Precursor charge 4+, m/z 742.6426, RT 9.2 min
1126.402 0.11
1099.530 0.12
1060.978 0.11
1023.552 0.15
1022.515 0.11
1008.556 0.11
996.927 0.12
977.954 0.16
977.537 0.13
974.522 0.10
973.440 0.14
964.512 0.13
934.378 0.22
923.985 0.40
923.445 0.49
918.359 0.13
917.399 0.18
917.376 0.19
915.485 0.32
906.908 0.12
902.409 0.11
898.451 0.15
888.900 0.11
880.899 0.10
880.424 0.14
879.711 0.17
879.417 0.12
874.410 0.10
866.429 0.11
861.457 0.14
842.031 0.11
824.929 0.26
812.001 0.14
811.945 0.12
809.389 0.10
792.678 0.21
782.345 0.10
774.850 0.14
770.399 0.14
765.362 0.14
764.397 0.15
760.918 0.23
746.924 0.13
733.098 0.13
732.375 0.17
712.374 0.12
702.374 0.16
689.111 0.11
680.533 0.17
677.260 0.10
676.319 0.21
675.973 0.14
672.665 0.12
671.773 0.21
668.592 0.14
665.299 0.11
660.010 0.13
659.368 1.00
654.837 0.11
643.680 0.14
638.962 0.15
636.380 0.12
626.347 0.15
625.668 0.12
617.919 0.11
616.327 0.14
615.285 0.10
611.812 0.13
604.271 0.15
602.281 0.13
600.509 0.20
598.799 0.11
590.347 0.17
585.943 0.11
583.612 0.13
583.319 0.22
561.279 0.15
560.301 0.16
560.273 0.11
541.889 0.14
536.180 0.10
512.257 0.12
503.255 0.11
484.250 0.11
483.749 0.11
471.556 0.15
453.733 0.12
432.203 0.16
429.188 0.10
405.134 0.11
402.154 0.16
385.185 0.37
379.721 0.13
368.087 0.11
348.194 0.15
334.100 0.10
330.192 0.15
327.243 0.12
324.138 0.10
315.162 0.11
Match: unidentified
Precursor neutral mass: 2966.541 Da

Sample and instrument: Source organism: Acetivibrio thermocellus DSM 2360. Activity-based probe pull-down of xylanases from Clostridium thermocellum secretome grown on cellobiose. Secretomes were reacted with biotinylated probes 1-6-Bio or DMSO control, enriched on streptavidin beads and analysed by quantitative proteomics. Enzymatic digestion was performed using trypsin. The data come from timsTOF HT.